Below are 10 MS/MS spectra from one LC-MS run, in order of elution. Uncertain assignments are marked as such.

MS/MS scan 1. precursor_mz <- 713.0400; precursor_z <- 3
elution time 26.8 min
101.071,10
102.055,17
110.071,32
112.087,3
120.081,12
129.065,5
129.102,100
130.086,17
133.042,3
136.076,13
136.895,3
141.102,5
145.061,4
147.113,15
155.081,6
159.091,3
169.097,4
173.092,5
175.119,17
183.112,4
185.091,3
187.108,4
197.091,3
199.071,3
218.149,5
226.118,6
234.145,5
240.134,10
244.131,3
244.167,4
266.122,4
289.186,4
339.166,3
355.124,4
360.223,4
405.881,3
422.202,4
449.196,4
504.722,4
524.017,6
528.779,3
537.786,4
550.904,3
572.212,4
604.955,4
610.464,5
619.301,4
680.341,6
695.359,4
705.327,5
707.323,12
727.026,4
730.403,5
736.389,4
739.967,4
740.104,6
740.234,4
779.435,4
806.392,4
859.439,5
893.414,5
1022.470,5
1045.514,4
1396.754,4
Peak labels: 147.113 = y1 +K; 218.149 = y2 +A; 289.186 = y3 +A; 360.223 = y4 +A; 730.403 = y7 +EQL; 859.439 = y8 +E; 1045.514 = y9 +W; 129.102 = y1-H2O; 130.086 = y1-NH3; 1396.754 = y12-H2O; 705.327 = b6-H2O; 537.786 = b9-H2O++; 695.359 = b11-H2O++; 102.055 = a1; 173.092 = a2; 101.071 = imm. Q; 110.071 = imm. H; 159.091 = imm. W
Rank 1: EAKEQHQKLWEEQLAAAK
Conf.: 0.90

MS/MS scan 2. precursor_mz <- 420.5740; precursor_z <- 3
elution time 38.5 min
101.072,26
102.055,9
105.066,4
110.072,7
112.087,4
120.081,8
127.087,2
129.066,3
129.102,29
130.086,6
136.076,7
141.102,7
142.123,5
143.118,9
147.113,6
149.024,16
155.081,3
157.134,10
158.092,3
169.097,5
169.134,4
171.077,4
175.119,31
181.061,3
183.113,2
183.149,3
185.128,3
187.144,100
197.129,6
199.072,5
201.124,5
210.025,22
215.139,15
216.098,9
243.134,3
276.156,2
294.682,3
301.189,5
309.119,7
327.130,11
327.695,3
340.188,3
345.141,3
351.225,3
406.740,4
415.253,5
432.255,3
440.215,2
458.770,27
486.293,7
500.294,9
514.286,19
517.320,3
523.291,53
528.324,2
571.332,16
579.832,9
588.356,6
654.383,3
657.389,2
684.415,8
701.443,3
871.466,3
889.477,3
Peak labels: 175.119 = y1 +R; 517.320 = y4 +SVR; 588.356 = y5 +A; 294.682 = y5++; 701.443 = y6 +L; 351.225 = y6++; 415.253 = y7++ +Q; 458.770 = y8++ +S; 523.291 = y9++ +E; 579.832 = y10++ +L; 215.139 = b2 +TL; 158.092 = y1-NH3; 500.294 = y4-NH3; 571.332 = y5-NH3; 684.415 = y6-NH3; 406.740 = y7-NH3++; 514.286 = y9-H2O++; 197.129 = b2-H2O; 187.144 = a2; 157.134 = int(LA-CO); 185.128 = int(LA); 216.098 = int(SQ); 243.134 = int(LE); 327.130 = int(ESQ-H2O); 345.141 = int(ESQ); 101.072 = imm. Q; 102.055 = imm. E; 112.087 = imm. R-NH3
Rank 1: TLESQLASVRR
Conf.: 0.99

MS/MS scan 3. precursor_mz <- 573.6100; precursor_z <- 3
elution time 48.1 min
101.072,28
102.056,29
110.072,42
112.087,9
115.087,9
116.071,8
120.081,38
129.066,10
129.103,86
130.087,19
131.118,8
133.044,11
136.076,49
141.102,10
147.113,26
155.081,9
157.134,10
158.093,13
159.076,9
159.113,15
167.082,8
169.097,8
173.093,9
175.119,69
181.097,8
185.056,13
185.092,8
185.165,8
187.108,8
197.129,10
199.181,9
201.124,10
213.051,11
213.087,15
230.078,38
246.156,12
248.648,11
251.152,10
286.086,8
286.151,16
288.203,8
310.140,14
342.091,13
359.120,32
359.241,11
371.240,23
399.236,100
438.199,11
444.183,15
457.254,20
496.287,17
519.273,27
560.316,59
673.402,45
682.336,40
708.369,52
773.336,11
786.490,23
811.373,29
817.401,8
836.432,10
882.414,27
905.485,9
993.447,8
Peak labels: 175.119 = y1 +R; 246.156 = y2 +A; 359.241 = y3 +I; 519.273 = y4 +C[Carbamidomethyl]; 682.336 = y5 +Y; 811.373 = y6 +E; 882.414 = y7 +A; 286.151 = b2 +RE; 399.236 = b3 +L; 496.287 = b4 +P; 248.648 = b4++; 708.369 = b6 +PD; 158.093 = y1-NH3; 993.447 = y8-H2O; 371.240 = a3; 310.140 = int(PPD); 102.056 = imm. E; 112.087 = imm. R-NH3; 133.044 = imm. C(cam); 136.076 = imm. Y
Rank 1: RELPPDQ[Deamidated]AEYC[Carbamidomethyl]IAR
Conf.: 0.55
Other candidates: RELPPDQAEYC[Carbamidomethyl]IAR as its M+1 isotope (prob. 0.45)

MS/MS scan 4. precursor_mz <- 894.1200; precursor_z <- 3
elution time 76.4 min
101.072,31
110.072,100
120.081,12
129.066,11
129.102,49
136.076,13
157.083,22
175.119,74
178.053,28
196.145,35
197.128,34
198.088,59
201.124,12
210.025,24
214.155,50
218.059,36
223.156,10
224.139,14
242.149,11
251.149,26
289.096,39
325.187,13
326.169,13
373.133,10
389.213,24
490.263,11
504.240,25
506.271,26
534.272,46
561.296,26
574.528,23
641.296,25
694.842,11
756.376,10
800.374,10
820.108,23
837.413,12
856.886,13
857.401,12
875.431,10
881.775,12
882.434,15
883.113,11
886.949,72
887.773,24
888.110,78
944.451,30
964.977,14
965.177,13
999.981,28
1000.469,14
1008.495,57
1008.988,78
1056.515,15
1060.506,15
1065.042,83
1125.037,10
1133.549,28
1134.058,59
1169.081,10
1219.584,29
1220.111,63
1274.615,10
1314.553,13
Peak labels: 175.119 = y1 +R; 490.263 = y4 +SVE; 561.296 = y5 +A; 1060.506 = y9; 1274.615 = y11 +LT; 837.413 = y14++ +NRE; 886.949 = y15++ +V; 944.451 = y16++ +D; 1008.495 = y17++ +Q; 1065.042 = y18++ +L; 1133.549 = y19++ +H; 1169.081 = y20++ +A; 1219.584 = y21++ +T; 242.149 = b2 +QL; 800.374 = y7-H2O; 999.981 = y17-NH3++; 1056.515 = y18-NH3++; 1125.037 = y19-NH3++; 224.139 = b2-H2O; 325.187 = b3-H2O; 326.169 = b3-NH3; 534.272 = b5-NH3; 694.842 = b12-NH3++; 101.072 = a1; 214.155 = a2; 887.773 = precursor-H2O+++; 888.110 = precursor-NH3+++; 223.156 = int(HL-CO); 251.149 = int(HL); 110.072 = imm. H; 1134.058 = y19++ iso1
Rank 1: QLTAHLQDVNRELTNQQEASVER as its M+1 isotope
Conf.: 0.90

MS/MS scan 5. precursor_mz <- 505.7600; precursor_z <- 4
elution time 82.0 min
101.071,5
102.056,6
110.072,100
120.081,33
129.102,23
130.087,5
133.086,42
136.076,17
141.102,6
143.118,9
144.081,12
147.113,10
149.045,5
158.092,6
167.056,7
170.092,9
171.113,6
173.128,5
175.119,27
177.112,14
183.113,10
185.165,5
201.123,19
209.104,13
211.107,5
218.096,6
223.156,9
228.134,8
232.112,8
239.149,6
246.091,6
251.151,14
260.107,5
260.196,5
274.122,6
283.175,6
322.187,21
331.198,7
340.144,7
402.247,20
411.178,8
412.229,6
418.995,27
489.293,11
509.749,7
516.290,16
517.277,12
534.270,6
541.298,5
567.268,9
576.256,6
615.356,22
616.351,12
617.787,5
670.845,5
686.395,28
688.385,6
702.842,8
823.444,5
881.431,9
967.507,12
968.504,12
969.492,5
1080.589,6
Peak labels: 175.119 = y1 +R; 402.247 = y4 +GVA; 516.290 = y5 +N; 615.356 = y6 +V; 686.395 = y7 +A; 823.444 = y8 +H; 412.229 = y8++; 967.507 = y10 +GS; 1080.589 = y11 +I; 228.134 = b2 +IN; 567.268 = b5 +MAH; 702.842 = b13++; 158.092 = y1-NH3; 211.107 = b2-NH3; 322.187 = int(AHL); 340.144 = int(MAH); 411.178 = int(HLC[Carbamidomethyl]); 110.072 = imm. H; 968.504 = y10 iso1
Rank 1: INMAHLC[Carbamidomethyl]VIGSHAVNGVAR as its M+1 isotope
Conf.: 0.80
Other candidates: IN[Deamidated]MAHLC[Carbamidomethyl]VIGSHAVNGVAR (prob. 0.10)

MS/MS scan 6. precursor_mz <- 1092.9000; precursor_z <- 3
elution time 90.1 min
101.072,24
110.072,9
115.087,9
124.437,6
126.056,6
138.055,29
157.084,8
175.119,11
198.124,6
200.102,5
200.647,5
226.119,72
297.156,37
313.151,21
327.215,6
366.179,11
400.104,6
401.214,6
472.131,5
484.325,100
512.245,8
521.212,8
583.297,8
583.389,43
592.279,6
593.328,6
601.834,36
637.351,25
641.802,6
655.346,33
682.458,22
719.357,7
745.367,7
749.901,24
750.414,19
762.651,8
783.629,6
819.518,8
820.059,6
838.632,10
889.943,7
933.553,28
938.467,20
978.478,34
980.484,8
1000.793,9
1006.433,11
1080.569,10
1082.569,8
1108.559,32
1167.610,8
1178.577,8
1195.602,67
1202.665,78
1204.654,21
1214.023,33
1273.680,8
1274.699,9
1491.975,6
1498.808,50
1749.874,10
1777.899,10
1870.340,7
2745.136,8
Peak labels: 175.119 = y1 +R; 484.325 = y4 +PVL; 583.389 = y5 +V; 682.458 = y6 +V; 819.518 = y7 +H; 933.553 = y8 +N; 1202.665 = y11 +PGD; 601.834 = y11++; 1273.680 = y12 +A; 637.351 = y12++; 1498.808 = y14 +PQ; 749.901 = y14++; 327.215 = b3 +RVA; 655.346 = b7; 938.467 = b10 +PGE; 1108.559 = b12 +GI; 1195.602 = b13 +S; 1777.899 = b19; 593.328 = y11-NH3++; 978.478 = b11-NH3; 1178.577 = b13-NH3; 745.367 = b16-H2O++; 1080.569 = a12; 1167.610 = a13; 1749.874 = a19; 198.124 = int(PQ-CO); 200.102 = int(AQ); 226.119 = int(PQ); 297.156 = int(QAP); 313.151 = int(SPQ); 512.245 = int(PQSAQ); 521.212 = int(PGDNH); 101.072 = imm. Q; 110.072 = imm. H
Rank 1: RVASGPSPGEGISPQSAQAPQAPGDNHVVPVLR as its M+1 isotope
Conf.: 0.80
Other candidates: RVASGPSPGEGISPQ[Deamidated]SAQAPQAPGDNHVVPVLR (prob. 0.05)

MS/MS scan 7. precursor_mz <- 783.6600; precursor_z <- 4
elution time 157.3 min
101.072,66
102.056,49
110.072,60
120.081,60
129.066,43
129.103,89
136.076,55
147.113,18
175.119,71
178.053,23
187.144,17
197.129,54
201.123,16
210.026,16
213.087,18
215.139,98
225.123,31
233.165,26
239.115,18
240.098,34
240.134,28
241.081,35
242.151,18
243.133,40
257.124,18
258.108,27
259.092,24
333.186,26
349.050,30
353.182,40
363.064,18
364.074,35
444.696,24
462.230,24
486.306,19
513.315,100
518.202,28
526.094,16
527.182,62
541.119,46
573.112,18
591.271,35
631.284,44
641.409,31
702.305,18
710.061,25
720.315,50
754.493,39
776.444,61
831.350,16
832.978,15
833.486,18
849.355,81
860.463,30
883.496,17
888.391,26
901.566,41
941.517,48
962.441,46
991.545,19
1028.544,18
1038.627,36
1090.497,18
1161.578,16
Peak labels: 175.119 = y1 +R; 513.315 = y4 +PLQ; 641.409 = y5 +K; 754.493 = y6 +L; 901.566 = y7 +F; 1038.627 = y8 +H; 776.444 = y13++; 832.978 = y14++ +L; 883.496 = y15++ +T; 991.545 = y17++ +TD; 243.133 = b2 +EI; 225.123 = b2-H2O; 353.182 = b3-H2O; 102.056 = a1; 215.139 = a2; 486.306 = int(FLKP); 101.072 = imm. Q; 110.072 = imm. H; 120.081 = imm. F; 136.076 = imm. Y; 833.486 = y14++ iso1
Rank 1: EIQQTEEKYTDTLGSIQQHFLKPLQR as its M+1 isotope
Conf.: 0.90

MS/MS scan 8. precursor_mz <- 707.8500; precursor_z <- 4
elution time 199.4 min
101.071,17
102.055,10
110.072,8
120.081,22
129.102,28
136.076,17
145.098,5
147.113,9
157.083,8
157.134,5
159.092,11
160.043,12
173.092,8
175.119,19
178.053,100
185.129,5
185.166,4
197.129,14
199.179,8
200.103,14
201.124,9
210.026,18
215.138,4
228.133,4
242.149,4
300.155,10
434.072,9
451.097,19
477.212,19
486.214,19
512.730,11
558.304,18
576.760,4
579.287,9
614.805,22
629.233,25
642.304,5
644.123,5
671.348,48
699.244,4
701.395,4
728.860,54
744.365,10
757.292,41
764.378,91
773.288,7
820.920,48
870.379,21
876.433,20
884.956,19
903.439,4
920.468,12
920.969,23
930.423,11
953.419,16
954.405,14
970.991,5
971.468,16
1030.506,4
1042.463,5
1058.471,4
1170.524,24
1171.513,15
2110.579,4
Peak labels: 175.119 = y1 +R; 558.304 = y5; 744.365 = y7 +GE; 930.423 = y9 +GE; 579.287 = y11++ +AR; 614.805 = y12++ +A; 671.348 = y13++ +L; 728.860 = y14++ +D; 764.378 = y15++ +A; 820.920 = y16++ +L; 884.956 = y17++ +Q; 920.468 = y18++ +A; 970.991 = y19++ +T; 876.433 = y17-NH3++; 629.233 = b5-NH3; 757.292 = b6-NH3; 870.379 = b7-NH3; 486.214 = b8-NH3++; 1042.463 = b9-NH3; 1170.524 = b10-NH3; 642.304 = b11-NH3++; 145.098 = int(TA-CO); 157.134 = int(LA-CO); 173.092 = int(TA); 185.129 = int(LA); 197.129 = int(LT-H2O); 200.103 = int(AQ); 215.138 = int(LT); 242.149 = int(QL); 300.155 = int(LAD); 101.071 = imm. Q; 102.055 = imm. E; 920.969 = y18++ iso1
Rank 1: C[Carbamidomethyl]DRVDQLTAQLADLAARGEGESPQAR as its M+1 isotope
Conf.: 0.90

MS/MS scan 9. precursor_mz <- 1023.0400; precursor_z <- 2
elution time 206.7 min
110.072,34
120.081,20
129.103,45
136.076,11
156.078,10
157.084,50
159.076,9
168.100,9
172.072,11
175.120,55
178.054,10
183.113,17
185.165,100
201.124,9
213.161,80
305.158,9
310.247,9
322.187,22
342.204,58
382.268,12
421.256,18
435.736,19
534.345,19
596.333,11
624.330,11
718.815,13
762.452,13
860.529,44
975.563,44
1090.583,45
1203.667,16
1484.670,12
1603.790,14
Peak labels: 175.120 = y1 +R; 322.187 = y2 +F; 421.256 = y3 +V; 534.345 = y4 +I; 860.529 = y7 +VNI; 975.563 = y8 +D; 1090.583 = y9 +D; 1203.667 = y10 +I; 1603.790 = y14; 213.161 = b2 +VI; 342.204 = b3 +E; 305.158 = y2-NH3; 185.165 = a2; 172.072 = int(GN); 120.081 = imm. F
Rank 1: VIEVGNNDIDDVNIIVFR as its M+1 isotope
Conf.: 0.90

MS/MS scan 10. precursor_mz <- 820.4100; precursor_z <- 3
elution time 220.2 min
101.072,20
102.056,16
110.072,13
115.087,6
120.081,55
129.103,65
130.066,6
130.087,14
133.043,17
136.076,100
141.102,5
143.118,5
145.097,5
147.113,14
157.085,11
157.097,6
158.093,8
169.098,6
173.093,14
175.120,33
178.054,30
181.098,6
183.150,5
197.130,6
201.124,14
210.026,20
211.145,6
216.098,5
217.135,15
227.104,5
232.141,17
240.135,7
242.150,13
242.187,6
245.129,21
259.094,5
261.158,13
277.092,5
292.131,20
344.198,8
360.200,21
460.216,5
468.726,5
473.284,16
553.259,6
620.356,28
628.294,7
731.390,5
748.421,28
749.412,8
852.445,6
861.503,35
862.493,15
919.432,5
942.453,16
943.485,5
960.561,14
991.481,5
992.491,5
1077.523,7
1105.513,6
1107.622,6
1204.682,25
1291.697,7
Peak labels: 175.120 = y1 +R; 232.141 = y2 +G; 360.200 = y3 +Q; 473.284 = y4 +L; 620.356 = y5 +F; 748.421 = y6 +Q; 861.503 = y7 +L; 960.561 = y8 +V; 1107.622 = y9 +F; 1204.682 = y10 +P; 1291.697 = y11 +S; 173.093 = b2 +TA; 158.093 = y1-NH3; 731.390 = y6-NH3; 919.432 = b9-NH3; 145.097 = a2; 201.124 = int(TV); 216.098 = int(QS); 217.135 = int(PF-CO); 242.150 = int(LQ); 245.129 = int(PF); 261.158 = int(FL); 292.131 = int(YQ); 344.198 = int(PFV); 101.072 = imm. Q; 120.081 = imm. F; 133.043 = imm. C(cam); 136.076 = imm. Y
Rank 1: TAYQSNTVAAC[Carbamidomethyl]SPFVLQFLQGR as its M+1 isotope
Conf.: 0.85

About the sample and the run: Origin (species): Homo sapiens. Sample conditions: material: peripheral blood mononuclear cells; treatment: inflammatory stimulation plus dexamethasone; extract: cytoplasmic proteins. Digestion was done with trypsin. Fragmentation type: HCD.